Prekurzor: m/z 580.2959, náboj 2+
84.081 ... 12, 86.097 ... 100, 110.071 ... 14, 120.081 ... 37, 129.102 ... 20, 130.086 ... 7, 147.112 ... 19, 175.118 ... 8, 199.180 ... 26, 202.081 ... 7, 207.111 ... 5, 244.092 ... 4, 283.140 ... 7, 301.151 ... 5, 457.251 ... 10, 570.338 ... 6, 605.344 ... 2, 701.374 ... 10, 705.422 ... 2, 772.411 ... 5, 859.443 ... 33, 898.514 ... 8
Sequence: NSVSAMLPNAR
Confidence: 99%
Molecular formula: C47H82N16O16S; Theoretical neutral mass: 1158.5815 Da; Precursor mass error: -3.7 ppm; Matched intensity: 55%; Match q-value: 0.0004; Protein match: DnaK protein (PP_4849, Q88DH6); Protein positions: 388-398; Organism: Pseudomonas putida; Precursor neutral mass: 1158.577 Da; Residues whose order the peaks leave open: N1-S2, P8-A10
Marked peaks: 175.118 (y1 +R), 457.251 (y4 +PNA), 570.338 (y5 +L), 701.374 (y6 +M), 772.411 (y7 +A), 859.443 (y8 +S), 202.081 (b2 +NS), 301.151 (b3 +V), 283.140 (b3-H2O), 86.097 (Imm-L/I)

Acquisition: The sample analysed here came from Pseudomonas putida KT2440. Sample conditions: strain: PaW85 (KT2440 isogenic); material: whole cells; genotype: wild type; medium: M9 glucose + casamino acids; time: mid-log phase. Proteins were digested with trypsin. The peptides were measured on LTQ Orbitrap XL.